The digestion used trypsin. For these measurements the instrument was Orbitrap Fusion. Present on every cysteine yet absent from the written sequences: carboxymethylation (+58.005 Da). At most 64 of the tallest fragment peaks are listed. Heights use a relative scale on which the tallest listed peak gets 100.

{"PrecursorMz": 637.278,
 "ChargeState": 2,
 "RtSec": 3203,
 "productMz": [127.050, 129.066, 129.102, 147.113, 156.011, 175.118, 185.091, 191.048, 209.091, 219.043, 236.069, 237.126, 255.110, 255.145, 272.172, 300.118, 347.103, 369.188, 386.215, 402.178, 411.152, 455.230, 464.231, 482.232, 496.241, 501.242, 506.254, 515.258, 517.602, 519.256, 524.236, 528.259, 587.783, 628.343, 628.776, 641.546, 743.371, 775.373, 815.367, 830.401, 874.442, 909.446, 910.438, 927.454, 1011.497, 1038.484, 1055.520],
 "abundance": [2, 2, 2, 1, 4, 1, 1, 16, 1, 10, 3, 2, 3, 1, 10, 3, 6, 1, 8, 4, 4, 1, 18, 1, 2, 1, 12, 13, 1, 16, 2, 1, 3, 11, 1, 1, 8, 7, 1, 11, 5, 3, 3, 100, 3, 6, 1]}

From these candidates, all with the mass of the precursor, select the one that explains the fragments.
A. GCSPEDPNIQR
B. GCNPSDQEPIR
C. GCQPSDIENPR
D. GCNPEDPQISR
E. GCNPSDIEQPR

Choice C, GCQPSDIENPR.

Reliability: confident, 99%
Interpreted peaks:
927.45 y8
464.23 y8²⁺
191.05 a2
519.26 y9-H2O²⁺
515.26 y4
830.40 y7
628.34 y5
219.04 b2
272.17 y2
743.37 y6
386.22 y3
1038.48 y9-NH3
347.10 b3
909.45 y8-H2O
300.12 internal-PSD
910.44 y8-NH3
1055.52 y9
175.12 y1
255.15 y2-NH3
455.23 y8-H2O²⁺
528.26 y9²⁺
185.09 internal-PS
369.19 y3-NH3